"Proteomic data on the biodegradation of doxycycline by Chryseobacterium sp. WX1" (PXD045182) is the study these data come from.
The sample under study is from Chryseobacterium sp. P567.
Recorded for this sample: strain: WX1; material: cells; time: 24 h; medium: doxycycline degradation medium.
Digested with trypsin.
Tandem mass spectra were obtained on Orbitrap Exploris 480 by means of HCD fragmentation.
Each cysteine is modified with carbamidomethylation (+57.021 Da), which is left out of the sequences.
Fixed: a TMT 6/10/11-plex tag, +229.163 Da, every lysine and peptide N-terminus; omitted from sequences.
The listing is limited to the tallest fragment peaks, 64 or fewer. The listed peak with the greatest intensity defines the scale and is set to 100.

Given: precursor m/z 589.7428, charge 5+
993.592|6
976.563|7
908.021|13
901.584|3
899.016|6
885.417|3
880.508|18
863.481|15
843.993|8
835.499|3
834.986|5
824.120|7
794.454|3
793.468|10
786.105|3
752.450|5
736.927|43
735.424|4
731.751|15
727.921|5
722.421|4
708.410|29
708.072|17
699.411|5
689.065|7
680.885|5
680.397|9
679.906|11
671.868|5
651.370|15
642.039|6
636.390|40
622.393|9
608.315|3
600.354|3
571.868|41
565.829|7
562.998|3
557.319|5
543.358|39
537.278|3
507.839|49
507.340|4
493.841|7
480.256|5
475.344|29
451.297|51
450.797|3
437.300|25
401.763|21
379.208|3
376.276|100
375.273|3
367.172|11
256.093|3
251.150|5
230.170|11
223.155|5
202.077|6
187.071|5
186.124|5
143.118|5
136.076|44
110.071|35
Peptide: KTNVIAGESGGITQHIGAYNVK 99%
Mods: only the fixed ones; Elemental formula: C122[13C]12H221N32[15N]3O38; Calculated monoisotopic mass: 2943.6750 Da; Precursor error: +0.9 ppm; Matched intensity: 86%; Bond coverage: 19 of 21; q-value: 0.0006; Observed mass: 2943.678 Da; Stretches of unproven order: K1-N3
Identified fragments:
993.592|6 "y7"
976.563|7 "none"
908.021|13 "b14++"
901.584|3 "b4"
899.016|6 "b14-H2O++"
885.417|3 "none"
880.508|18 "y6"
863.481|15 "y6-NH3"
843.993|8 "b13++"
835.499|3 "none"
834.986|5 "b13-H2O++"
824.120|7 "b20+++"
794.454|3 "none"
793.468|10 "b12++"
786.105|3 "b19+++"
752.450|5 "y4"
736.927|43 "b11++"
735.424|4 "y4-NH3"
731.751|15 "b18+++"
727.921|5 "b11-H2O++"
722.421|4 "none"
708.410|29 "b10++"
708.072|17 "b17+++"
699.411|5 "b10-H2O++"
689.065|7 "b16+++"
680.885|5 "none"
680.397|9 "none"
679.906|11 "b9++"
671.868|5 "y10-NH3++"
651.370|15 "b15+++"
642.039|6 "none"
636.390|40 "b8++"
622.393|9 "none"
608.315|3 "none"
600.354|3 "none"
571.868|41 "b7++"
565.829|7 "y8++"
562.998|3 "none"
557.319|5 "y8-NH3++"
543.358|39 "b6++"
537.278|3 "none"
507.839|49 "b5++"
507.340|4 "none"
493.841|7 "none"
480.256|5 "internal ITQH"
475.344|29 "y2"
451.297|51 "b4++"
450.797|3 "none"
437.300|25 "none"
401.763|21 "b3++"
379.208|3 "internal QHI"
376.276|100 "y1"
375.273|3 "none"
367.172|11 "internal TQH"
256.093|3 "none"
251.150|5 "internal HI"
230.170|11 "tag ion"
223.155|5 "internal HI-CO"
202.077|6 "none"
187.071|5 "internal GE"
186.124|5 "none"
143.118|5 "none"
136.076|44 "immonium Y"
110.071|35 "immonium H"